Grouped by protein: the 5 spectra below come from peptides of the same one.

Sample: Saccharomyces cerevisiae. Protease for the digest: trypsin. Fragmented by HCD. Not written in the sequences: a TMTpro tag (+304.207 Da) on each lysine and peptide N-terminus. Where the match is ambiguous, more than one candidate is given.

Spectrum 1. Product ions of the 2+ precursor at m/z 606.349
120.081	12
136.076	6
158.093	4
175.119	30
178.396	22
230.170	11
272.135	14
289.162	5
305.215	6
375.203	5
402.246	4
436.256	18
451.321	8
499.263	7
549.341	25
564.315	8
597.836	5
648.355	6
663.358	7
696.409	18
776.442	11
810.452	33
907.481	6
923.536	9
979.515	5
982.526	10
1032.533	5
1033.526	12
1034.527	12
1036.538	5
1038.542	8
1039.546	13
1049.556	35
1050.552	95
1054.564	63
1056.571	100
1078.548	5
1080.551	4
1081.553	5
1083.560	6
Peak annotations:
- 175.119: y(1) +R
- 289.162: y(2) +N
- 402.246: y(3) +I
- 663.358: y(5) +FN
- 776.442: y(6) +L
- 436.256: b(1) +M
- 549.341: b(2) +L
- 696.409: b(3) +F
- 810.452: b(4) +N
- 923.536: b(5) +I
- 158.093: y(1)-17
- 272.135: y(2)-17
- 499.263: y(4)-17
- 597.836: precursor-17(2+)
- 375.203: int(LFN)
- 120.081: immonium F
- 305.215: intact tag
Putative peptide: MLFNINR, probability 99%

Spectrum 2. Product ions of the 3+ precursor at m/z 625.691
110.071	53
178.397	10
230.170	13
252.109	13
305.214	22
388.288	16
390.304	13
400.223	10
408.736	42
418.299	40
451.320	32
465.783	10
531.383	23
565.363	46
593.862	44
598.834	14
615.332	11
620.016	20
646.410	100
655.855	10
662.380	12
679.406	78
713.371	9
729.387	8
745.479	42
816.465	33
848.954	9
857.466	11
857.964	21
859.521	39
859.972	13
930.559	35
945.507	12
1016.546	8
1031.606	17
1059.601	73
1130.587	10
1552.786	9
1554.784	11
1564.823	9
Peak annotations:
- 451.320: y(1) +K
- 565.363: y(2) +N
- 679.406: y(3) +N
- 816.465: y(4) +H
- 408.736: y(4)(2+)
- 945.507: y(5) +E
- 1016.546: y(6) +A
- 1130.587: y(7) +N
- 615.332: y(8)(2+) +V
- 729.387: y(10)(2+) +ID
- 418.299: b(1) +I
- 531.383: b(2) +I
- 646.410: b(3) +D
- 745.479: b(4) +V
- 859.521: b(5) +N
- 930.559: b(6) +A
- 1059.601: b(7) +E
- 598.834: b(8)(2+) +H
- 655.855: b(9)(2+) +N
- 662.380: y(3)-17
- 400.223: y(4)-17(2+)
- 390.304: a(1)
- 1031.606: a(7)
- 620.016: precursor-17(3+)
- 252.109: int(HN)
- 110.071: immonium H
- 305.214: intact tag
Putative peptide: IIDVNAEHNNK, probability 99%

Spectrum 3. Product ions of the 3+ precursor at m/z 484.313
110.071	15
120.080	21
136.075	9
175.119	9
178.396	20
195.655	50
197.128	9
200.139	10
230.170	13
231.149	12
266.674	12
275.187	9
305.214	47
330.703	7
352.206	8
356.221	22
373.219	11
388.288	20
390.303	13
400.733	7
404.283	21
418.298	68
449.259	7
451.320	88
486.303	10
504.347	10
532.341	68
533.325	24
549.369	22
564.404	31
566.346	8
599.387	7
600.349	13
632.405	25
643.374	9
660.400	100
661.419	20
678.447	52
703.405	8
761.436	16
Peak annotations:
- 451.320: y(1) +K
- 564.404: y(2) +L
- 678.447: y(3) +N
- 418.298: b(1) +I
- 532.341: b(2) +N
- 660.400: b(3) +Q
- 661.419: y(3)-17
- 643.374: b(3)-17
- 390.303: a(1)
- 504.347: a(2)
- 632.405: a(3)
- 305.214: intact tag
Putative peptide: INQINLK, probability 99%

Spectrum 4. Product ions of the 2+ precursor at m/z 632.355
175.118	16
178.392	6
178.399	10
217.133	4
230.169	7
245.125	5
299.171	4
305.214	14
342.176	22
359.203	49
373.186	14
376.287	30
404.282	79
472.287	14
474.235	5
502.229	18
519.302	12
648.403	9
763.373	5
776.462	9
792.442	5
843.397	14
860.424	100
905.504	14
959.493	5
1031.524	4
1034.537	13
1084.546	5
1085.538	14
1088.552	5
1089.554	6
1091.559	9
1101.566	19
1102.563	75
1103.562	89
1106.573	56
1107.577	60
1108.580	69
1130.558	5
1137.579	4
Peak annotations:
- 175.118: y(1) +R
- 359.203: y(3) +PS
- 763.373: y(6) +FQE
- 860.424: y(7) +P
- 404.282: b(1) +V
- 648.403: b(3) +PF
- 776.462: b(4) +Q
- 905.504: b(5) +E
- 245.125: y(2)-17
- 342.176: y(3)-17
- 373.186: y(6)-18(2+)
- 843.397: y(7)-17
- 376.287: a(1)
- 502.229: int(PFQE)
- 305.214: intact tag
Putative peptide: VPFQEPSR, probability 99%

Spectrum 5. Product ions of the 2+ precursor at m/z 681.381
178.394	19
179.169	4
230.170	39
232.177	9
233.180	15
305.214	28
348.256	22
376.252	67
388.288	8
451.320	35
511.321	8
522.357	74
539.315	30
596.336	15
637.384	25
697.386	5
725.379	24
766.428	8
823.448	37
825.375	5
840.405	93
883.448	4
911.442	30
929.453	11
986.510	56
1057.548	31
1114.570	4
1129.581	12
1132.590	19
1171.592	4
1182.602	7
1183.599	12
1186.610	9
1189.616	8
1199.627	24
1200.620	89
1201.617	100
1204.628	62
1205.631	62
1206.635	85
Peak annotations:
- 451.320: y(1) +K
- 522.357: y(2) +A
- 637.384: y(3) +D
- 766.428: y(4) +E
- 823.448: y(5) +G
- 986.510: y(6) +Y
- 376.252: b(1) +A
- 539.315: b(2) +Y
- 596.336: b(3) +G
- 725.379: b(4) +E
- 840.405: b(5) +D
- 911.442: b(6) +A
- 348.256: a(1)
- 511.321: a(2)
- 697.386: a(4)
- 883.448: a(6)
- 305.214: intact tag
Putative peptide: AYGEDAK, probability 99%

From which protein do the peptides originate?
Uncharacterized protein YGR130C (YGR130C, P53278).

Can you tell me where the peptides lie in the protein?
MLFNINR (1-7), AYGEDAK (70-76), VPFQEPSR (362-369), IIDVNAEHNNK (494-504), INQINLK (572-578).

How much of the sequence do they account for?
covered=40; length=816 residues; coverage=5%